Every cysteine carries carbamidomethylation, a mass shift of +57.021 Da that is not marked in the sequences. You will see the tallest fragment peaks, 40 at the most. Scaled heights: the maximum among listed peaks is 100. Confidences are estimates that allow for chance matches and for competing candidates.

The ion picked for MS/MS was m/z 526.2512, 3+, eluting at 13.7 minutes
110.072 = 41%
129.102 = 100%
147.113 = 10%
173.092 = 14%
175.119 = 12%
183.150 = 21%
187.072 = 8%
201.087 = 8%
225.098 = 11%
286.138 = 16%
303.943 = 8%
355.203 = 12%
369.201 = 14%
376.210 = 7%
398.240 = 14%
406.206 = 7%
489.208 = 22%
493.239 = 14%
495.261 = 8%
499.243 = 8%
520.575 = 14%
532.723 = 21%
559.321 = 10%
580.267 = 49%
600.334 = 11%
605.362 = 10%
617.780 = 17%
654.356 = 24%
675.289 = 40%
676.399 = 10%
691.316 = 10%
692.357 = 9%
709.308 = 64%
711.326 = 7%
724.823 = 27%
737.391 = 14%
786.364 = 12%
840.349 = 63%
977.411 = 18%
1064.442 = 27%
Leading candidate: KVDAVSHMESSGSSR (high)
Molecular formula: C62H105N21O25S; Theoretical neutral mass: 1575.7311 Da; Matched intensity: 64%; Bond coverage: 11 of 14; Species: Mus musculus; Precursor neutral mass: 1575.732 Da; Stretches of unproven order: A4-V5, G12-S14
Peak labels: 175.119 y1, 406.206 y4, 493.239 y5, 580.267 y6, 709.308 y7, 840.349 y8, 977.411 y9, 489.208 y9²⁺, 1064.442 y10, 532.723 y10²⁺, 617.780 y12²⁺, 675.289 y13²⁺, 724.823 y14²⁺, 600.334 b6, 737.391 b7, 369.201 b7²⁺, 499.243 b9²⁺, 520.575 parent-NH3³⁺, 187.072 int DA, 225.098 int SH, 286.138 int VDA, 110.072 immonium H

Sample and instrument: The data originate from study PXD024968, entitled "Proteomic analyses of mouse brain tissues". The biological source of the sample is Mus musculus. Protease: trypsin. The spectra come from Q Exactive HF, and fragmentation was by HCD.